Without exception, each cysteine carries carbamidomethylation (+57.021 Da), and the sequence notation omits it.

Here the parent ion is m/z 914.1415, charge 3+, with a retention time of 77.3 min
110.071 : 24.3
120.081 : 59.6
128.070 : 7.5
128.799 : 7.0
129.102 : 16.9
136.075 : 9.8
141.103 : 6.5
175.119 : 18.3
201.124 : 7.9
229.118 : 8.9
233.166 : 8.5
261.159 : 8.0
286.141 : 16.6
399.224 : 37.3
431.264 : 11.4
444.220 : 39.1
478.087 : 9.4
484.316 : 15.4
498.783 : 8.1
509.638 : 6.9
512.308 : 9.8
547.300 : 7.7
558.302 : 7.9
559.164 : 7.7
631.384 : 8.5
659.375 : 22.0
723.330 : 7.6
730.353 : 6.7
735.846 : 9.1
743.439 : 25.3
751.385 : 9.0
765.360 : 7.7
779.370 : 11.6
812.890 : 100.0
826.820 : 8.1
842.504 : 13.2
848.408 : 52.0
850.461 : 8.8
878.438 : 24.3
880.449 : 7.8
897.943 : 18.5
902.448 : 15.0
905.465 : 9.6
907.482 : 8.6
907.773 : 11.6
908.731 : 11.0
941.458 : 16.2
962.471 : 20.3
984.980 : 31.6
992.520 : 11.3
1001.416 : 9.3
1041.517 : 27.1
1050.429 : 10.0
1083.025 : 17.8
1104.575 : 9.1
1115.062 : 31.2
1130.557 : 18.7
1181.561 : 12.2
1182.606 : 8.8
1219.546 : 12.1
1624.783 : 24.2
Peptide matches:
1. LDLGIFISSVAPGGPADLDGCLKPGDR (98%)
Modifications: only the fixed ones
Chemical formula: C120H194N32O39S
Precursor error: +4.6 ppm
Matched intensity: 60%
Bond coverage: 14 of 26
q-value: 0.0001
Source protein: Tyrosine-protein phosphatase non-receptor type 13 (PTPN13, Q12923)
Location: 1117-1143
Measured neutral mass: 2739.403 Da
Peak annotations: y1 175.119; y4 444.220; y8 902.448; y10 1130.557; y14²⁺ 735.846; y16 1624.783; y16²⁺ 812.890; y17²⁺ 848.408; y18²⁺ 897.943; y19²⁺ 941.458; y20²⁺ 984.980; y21²⁺ 1041.517; y22²⁺ 1115.062; b2 229.118; b4 399.224; b5 512.308; b6 659.375; a2 201.124; a5 484.316; a6 631.384; int. IF-CO 233.166; int. IF 261.159; int. DLG 286.141; int. LGIF 431.264; imm F 120.081

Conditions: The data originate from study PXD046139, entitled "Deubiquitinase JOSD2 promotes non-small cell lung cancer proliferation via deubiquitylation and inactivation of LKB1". The sample comes from Homo sapiens. Sample details: material: cell lysate affinity pull-down. The peptides come from proteins digested with trypsin. Instrument: Q Exactive Plus (fragmentation by HCD).